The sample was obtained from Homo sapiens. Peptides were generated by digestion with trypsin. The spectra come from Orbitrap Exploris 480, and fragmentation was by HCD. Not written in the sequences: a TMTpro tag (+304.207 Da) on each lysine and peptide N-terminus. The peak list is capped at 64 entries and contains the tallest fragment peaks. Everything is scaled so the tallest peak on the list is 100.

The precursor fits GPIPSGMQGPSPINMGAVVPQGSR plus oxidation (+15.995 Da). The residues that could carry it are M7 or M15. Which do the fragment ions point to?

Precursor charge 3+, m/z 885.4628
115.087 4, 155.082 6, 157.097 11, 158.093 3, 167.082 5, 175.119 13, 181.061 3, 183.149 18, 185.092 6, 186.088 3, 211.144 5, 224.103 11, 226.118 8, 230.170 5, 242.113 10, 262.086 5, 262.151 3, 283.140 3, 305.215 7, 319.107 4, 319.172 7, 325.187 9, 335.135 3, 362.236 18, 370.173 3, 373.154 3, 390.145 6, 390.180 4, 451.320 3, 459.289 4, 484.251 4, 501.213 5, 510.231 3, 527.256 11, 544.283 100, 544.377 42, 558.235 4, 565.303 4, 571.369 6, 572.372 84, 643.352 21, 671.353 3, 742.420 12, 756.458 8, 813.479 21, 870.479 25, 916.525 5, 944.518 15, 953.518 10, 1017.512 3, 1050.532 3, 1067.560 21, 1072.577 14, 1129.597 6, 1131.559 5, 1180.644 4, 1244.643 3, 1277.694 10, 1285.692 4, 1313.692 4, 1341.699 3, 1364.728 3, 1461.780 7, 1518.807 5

A fit to b7 at 944.518, b8 at 1072.577 and b9 at 1129.597 is obtained with M15 and not with M7. The site is M15, and the peptide is written GPIPSGMQGPSPINM(ox)GAVVPQGSR.

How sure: firm, 99%
What each peak is:
y5: 544.283
b3: 572.372
a3: 544.377
y9: 870.479
b6: 813.479
y11-CH4SO: 1067.560
y6: 643.352
internal PI-CO: 183.149
b1: 362.236
b7: 944.518
b8: 1072.577
y1: 175.119
y7: 742.420
y5-NH3: 527.256
internal PSG-H2O: 224.103
internal PS-CO: 157.097
internal PSG: 242.113
y13-CH4SO: 1277.694
y10-CH4SO: 953.518
internal PIN: 325.187
b5: 756.458
internal PQ: 226.118
whole tag: 305.215
y3: 319.172
y15-CH4SO: 1461.780
b9: 1129.597
internal PS: 185.092
internal GP: 155.082
internal NM(ox)GA: 390.145
y11: 1131.559
internal PI: 211.144
internal PSGMQ: 501.213
internal PS-H2O: 167.082
internal NM(ox): 262.086
y16-CH4SO: 1518.807
a7: 916.525
y12-CH4SO: 1180.644
internal NM(ox)G: 319.107
internal PSGMQG: 558.235
b11: 1313.692
a11: 1285.692
b2: 459.289
internal QGPS: 370.173
y13: 1341.699
y10: 1017.512
internal QGP: 283.140
y2: 262.151
internal PSGM: 373.154
y14-CH4SO: 1364.728
y13++: 671.353
internal QG: 186.088
y1-NH3: 158.093
y12: 1244.643